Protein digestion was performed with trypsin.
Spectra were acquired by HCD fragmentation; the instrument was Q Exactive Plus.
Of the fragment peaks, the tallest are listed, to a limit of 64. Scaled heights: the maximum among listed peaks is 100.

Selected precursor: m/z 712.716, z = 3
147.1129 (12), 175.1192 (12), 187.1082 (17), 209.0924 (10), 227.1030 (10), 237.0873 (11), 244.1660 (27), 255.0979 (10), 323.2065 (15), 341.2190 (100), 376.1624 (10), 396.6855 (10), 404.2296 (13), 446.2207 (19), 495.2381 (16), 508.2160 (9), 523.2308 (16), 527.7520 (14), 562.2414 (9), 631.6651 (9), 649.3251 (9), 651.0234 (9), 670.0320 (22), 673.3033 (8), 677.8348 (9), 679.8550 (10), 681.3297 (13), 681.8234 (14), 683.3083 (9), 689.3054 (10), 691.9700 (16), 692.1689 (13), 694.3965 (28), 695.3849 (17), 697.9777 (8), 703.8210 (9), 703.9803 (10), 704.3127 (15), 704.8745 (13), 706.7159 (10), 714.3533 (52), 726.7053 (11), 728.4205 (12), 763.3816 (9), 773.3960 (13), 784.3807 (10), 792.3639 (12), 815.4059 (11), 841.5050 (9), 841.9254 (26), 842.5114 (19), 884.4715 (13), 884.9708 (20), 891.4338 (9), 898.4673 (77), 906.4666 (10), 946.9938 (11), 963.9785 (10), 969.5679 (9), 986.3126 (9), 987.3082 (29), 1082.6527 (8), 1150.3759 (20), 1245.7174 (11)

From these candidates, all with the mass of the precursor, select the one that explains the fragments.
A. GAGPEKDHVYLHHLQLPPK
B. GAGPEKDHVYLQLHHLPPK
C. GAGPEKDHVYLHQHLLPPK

B; GAGPEKDHVYLQLHHLPPK.

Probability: 99%
Marked peaks: 147.1129 y1, 244.1660 y2, 323.2065 y3-18, 341.2190 y3, 396.6855 b8^2+, 446.2207 b9^2+, 527.7520 b10^2+, 651.0234 y16^3+, 670.0320 y17^3+, 706.7159 precursor-18^3+, 728.4205 y6, 773.3960 b14^2+, 792.3639 b8, 841.5050 y7, 841.9254 b15^2+, 891.4338 b9, 898.4673 b16^2+, 946.9938 b17^2+, 969.5679 y8, 1082.6527 y9, 1245.7174 y10